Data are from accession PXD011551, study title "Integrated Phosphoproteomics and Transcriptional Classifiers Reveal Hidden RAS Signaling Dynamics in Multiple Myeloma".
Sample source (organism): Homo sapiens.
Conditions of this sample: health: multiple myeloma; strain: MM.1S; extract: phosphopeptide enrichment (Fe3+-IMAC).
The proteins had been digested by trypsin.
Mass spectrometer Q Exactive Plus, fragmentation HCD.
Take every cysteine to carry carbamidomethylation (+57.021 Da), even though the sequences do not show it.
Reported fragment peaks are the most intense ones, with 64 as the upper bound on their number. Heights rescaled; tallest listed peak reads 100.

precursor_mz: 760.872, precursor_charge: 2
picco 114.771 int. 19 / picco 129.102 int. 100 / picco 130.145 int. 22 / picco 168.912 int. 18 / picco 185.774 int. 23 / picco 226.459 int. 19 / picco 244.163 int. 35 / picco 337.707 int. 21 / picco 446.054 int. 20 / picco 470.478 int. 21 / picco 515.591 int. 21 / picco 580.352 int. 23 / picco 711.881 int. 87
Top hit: KVNEEKDGPIS[+79.9663]PK
Confidence: 60%
Neutral mass: 1519.729 Da
Identified fragments: y1-H2O (129.102); p-H3PO4(2+) (711.881); y2 (244.163); y6-H3PO4 (580.352)